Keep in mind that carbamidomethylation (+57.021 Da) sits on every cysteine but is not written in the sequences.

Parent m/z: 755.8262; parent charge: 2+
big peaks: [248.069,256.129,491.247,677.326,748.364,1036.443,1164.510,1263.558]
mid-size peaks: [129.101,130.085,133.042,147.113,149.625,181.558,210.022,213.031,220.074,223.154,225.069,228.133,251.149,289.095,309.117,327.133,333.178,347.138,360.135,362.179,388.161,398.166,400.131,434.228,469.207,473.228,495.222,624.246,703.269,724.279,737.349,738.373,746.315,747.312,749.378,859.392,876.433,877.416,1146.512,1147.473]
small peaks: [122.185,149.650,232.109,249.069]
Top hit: SCVQCQAWGTGEK - 99%
Error: +2.5 ppm
Bond coverage: 9 of 12
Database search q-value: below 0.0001
Stretches of unproven order: S1-C2, C5-Q6, G11-E12
Annotation:
m/z 129.101: y1-H2O
m/z 130.085: y1-NH3
m/z 133.042: immonium C(cam)
m/z 147.113: y1
m/z 220.074: a2
m/z 228.133: VQ internal
m/z 248.069: b2
m/z 289.095: QC internal
m/z 333.178: y3
m/z 347.138: b3
m/z 360.135: CQA internal
m/z 434.228: y4
m/z 491.247: y5
m/z 677.326: y6
m/z 747.312: p-NH3^2+
m/z 748.364: y7
m/z 859.392: y8-NH3
m/z 1036.443: y9
m/z 1164.510: y10

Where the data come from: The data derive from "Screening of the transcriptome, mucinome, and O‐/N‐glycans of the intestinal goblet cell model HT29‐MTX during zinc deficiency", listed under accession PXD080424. The sample was prepared from Homo sapiens. Protein digestion was performed with trypsin. Acquisition details: instrument Orbitrap Eclipse, fragmentation HCD.